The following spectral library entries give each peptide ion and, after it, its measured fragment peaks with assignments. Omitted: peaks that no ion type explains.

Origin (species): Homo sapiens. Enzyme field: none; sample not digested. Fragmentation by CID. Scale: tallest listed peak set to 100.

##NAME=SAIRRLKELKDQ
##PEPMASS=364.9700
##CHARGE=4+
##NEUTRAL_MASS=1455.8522
mz | Relative intensity | label
----- | ----- | -----
131.081 | 12 | a2
159.077 | 6 | b2
252.144 | 7 | y4++
318.866 | 31 | b8+++
356.563 | 12 | b9+++
360.465 | 16 | precursor-H2O++++
360.715 | 12 | precursor-NH3++++
390.197 | 18 | y3
399.257 | 37 | b10+++
413.274 | 74 | b7++
433.601 | 56 | y10+++
433.936 | 57 | y10+++ isotope
437.602 | 100 | b11+++
457.280 | 44 | y11+++
477.798 | 7 | b8++
503.283 | 13 | y4
598.385 | 12 | b10++
END
Probability correct: 98%

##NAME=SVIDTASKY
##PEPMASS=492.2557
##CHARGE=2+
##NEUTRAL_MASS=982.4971
mz | Relative intensity | label
----- | ----- | -----
300.190 | 12 | b3
310.174 | 7 | y2
390.197 | 9 | y7-H2O++
397.204 | 12 | y3
399.203 | 16 | y7++
401.719 | 21 | b8++
415.219 | 7 | b4
483.249 | 32 | precursor-H2O++
483.742 | 10 | precursor-NH3++
569.284 | 9 | y5
587.297 | 9 | b6
674.327 | 12 | b7
684.320 | 42 | y6
797.404 | 100 | y7
802.429 | 83 | b8
END
Probability correct: 98%